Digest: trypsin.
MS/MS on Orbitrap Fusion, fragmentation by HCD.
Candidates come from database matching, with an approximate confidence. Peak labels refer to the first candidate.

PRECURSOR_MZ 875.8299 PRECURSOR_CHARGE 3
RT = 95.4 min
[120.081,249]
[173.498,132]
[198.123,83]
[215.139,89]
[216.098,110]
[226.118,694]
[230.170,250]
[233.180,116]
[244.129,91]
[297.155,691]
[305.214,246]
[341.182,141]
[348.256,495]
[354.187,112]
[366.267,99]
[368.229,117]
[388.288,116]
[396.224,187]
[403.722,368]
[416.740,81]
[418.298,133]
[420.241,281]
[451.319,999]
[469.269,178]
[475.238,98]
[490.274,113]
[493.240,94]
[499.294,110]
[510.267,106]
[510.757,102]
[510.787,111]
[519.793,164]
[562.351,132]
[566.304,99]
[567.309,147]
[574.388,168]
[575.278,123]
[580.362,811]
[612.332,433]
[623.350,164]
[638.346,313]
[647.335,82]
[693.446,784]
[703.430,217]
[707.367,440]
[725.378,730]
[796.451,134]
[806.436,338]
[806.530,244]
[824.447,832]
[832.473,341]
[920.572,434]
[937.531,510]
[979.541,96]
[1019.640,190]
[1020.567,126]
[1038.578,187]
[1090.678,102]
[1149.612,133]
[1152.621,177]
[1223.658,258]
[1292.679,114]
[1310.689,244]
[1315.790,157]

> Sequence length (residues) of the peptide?
19 amino acid residues.

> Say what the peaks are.
451.319: y1, 824.447: b5, 580.362: y2, 693.446: y3, 725.378: b4, 226.118: int PQ, 297.155: int PQA, 937.531: b6, 707.367: b4-H2O, 920.572: y5, 806.436: b5-H2O, 638.346: b3, 420.241: b1, 1223.658: b9, 120.081: immonium F, 305.214: tag ion, 1310.689: b10, 806.530: y4, 1019.640: y6, 1038.578: b7, 396.224: int PQAV, 1152.621: b8, 623.350: int PQAVNL, 1315.790: y9, 567.309: b2, 796.451: a5, 562.351: y2-H2O, 1020.567: b7-H2O, 1292.679: b10-H2O, 216.098: int TN, 510.267: int PQAVN, 1090.678: y7, 215.139: int LT, 198.123: int PQ-CO

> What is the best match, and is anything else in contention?
[TMTpro]-DFASVLTNASPQAVNLLEK[TMTpro], probability 0.99

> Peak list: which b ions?
b1, b2, b3, b4, b5, b6, b7, b8, b9 and b10.

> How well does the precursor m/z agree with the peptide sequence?
The deviation from the calculated m/z of 875.8296 is +0.3 ppm.